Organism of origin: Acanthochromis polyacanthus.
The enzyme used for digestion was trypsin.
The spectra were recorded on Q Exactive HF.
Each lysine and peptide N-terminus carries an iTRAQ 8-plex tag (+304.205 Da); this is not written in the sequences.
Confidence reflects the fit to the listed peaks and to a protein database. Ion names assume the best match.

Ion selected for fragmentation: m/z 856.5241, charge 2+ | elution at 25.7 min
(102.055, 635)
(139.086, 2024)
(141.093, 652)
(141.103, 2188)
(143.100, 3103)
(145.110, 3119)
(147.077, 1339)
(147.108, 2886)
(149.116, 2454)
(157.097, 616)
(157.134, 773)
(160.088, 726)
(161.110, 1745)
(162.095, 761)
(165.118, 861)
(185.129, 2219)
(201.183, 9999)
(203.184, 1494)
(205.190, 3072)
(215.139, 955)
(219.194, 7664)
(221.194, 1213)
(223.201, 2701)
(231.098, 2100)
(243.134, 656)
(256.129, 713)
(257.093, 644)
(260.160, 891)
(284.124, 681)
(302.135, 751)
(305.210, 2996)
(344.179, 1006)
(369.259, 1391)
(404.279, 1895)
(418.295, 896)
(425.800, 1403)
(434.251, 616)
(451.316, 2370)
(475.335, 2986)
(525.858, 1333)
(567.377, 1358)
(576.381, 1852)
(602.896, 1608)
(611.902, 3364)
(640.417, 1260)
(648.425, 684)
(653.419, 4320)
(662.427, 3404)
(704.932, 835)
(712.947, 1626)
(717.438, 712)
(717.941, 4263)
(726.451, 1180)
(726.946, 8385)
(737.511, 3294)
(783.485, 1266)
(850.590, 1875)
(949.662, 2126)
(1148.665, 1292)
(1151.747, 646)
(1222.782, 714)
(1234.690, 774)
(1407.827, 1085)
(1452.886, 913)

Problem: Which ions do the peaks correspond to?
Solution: 147.077: y2, 260.160: y3, 737.511: b1, 850.590: b2, 949.662: b3, 1151.747: b5, 576.381: b5^2, 1222.782: b6, 611.902: b6^2, 662.427: b7^2, 1452.886: b8, 726.946: b8^2, 783.485: b9^2, 567.377: b5-H2O^2, 602.896: b6-H2O^2, 653.419: b7-H2O^2, 717.941: b8-H2O^2, 284.124: internal ATE-H2O, 302.135: internal ATE, 344.179: internal TEI, 102.055: imm(E), 305.210: intact tag

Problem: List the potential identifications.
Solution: KLVTTATEIAG (prob. 99%)

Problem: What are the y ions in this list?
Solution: y2 and y3.

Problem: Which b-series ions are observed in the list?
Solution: b1, b2, b3, b5, b6, b7, b8 and b9.

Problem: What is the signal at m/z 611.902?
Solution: The peak at m/z 611.902 is the ion b6^2, which here means the first 6 residues (KLVTTA), charge 2+.